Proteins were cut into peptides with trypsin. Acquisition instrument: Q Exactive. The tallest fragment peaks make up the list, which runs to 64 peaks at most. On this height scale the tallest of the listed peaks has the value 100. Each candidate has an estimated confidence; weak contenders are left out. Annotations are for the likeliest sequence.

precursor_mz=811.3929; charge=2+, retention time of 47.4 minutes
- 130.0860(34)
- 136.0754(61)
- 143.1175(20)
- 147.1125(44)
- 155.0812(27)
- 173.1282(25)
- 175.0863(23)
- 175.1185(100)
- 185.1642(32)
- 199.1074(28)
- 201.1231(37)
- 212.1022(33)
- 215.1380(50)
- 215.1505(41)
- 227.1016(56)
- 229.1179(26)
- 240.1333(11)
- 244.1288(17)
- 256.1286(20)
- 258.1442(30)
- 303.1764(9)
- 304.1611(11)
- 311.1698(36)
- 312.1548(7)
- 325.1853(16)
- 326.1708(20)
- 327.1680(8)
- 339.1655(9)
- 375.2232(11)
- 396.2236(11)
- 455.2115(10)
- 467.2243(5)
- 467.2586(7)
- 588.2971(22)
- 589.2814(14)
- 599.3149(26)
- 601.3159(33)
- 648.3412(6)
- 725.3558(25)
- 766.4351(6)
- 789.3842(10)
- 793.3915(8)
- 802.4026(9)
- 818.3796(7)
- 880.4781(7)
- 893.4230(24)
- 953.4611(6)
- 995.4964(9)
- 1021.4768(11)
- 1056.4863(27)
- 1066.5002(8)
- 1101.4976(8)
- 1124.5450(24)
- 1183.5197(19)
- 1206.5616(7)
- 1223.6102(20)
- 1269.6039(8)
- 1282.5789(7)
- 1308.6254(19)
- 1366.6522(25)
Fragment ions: y1-NH3 (130.0860); Imm-Y (136.0754); y1 (147.1125); b2 (155.0812); b3 (256.1286); y2-H2O (258.1442); PNV internal (311.1698); EPV internal (326.1708); EPVE internal (455.2115); b5 (467.2243); y5 (601.3159); y7 (893.4230); y8 (1056.4863); y10 (1269.6039); y11 (1366.6522)
Call: PGTPNVYYEPVEEK (very strong)
Modifications: none | Elemental formula: C74H108N16O25 | Calculated mass: 1620.7672 Da | Error: +2.5 ppm | Stretches of unproven order: P1-G2, Y8-E9, P10-E13